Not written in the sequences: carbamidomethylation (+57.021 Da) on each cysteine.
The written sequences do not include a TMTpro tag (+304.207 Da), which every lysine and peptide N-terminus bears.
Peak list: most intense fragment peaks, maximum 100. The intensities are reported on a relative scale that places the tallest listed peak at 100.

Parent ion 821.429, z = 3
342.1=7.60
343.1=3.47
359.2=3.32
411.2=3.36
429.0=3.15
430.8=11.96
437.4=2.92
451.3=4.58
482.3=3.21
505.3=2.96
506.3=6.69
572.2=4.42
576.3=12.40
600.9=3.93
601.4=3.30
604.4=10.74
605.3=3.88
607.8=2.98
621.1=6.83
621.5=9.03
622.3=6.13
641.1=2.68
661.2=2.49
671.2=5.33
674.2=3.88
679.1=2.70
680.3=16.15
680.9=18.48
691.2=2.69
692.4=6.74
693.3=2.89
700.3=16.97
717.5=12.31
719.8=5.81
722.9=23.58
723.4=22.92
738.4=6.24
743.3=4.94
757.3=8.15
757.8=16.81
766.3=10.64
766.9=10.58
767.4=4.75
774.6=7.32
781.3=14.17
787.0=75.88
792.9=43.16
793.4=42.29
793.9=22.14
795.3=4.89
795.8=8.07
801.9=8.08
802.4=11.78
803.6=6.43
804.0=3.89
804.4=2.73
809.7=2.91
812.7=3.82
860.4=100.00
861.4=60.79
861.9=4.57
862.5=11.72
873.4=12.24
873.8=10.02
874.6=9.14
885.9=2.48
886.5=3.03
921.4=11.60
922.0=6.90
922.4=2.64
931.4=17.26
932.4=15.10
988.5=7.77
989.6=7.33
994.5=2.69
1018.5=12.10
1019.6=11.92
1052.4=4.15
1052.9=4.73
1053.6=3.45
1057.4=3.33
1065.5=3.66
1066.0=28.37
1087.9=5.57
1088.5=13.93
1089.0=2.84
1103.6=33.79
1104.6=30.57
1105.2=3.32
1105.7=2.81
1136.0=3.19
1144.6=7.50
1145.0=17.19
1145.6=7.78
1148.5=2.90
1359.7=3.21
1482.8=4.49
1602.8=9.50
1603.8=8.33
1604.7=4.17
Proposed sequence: TVVLGVDDPDESAPAADFALR
Match confidence: very high
Next best: n/a
Matched intensity: 46%; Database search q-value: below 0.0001; Source protein: Universal stress protein family (KY5_7544c, A0A291QLY5); Measured neutral mass: 2461.265 Da; Residues whose order the peaks leave open: T1-V2, P9-E11, P14-A15
Peak labels: 359.2 y3, 506.3 y4, 621.5 y5, 692.4 y6, 860.4 y8, 430.8 y8^2+, 931.4 y9, 1018.5 y10, 1359.7 y13, 680.3 y13^2+, 795.8 y15^2+, 873.8 y17^2+, 505.3 b2, 604.4 b3, 717.5 b4, 774.6 b5, 988.5 b7, 1103.6 b8, 722.9 b11^2+, 766.3 b12^2+, 1602.8 b13, 801.9 b13^2+, 1088.5 b19^2+, 1145.0 b20^2+, 757.3 b12-18^2+, 792.9 b13-18^2+, 576.3 a3, 605.3 b3 isotope, 693.3 y6 isotope, 861.4 y8 isotope, 1603.8 b13 isotope

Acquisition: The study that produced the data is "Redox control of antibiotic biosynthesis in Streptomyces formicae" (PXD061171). The sample comes from Streptomyces formicae. Conditions of this sample: material: whole-cell biomass; medium: SFM agar; time: 5 days growth. Enzymatic digestion was performed using trypsin. Peptides were fragmented with CID and the spectra were recorded on Orbitrap Eclipse. Fragment masses are of low resolution, good to about 0.5 m/z.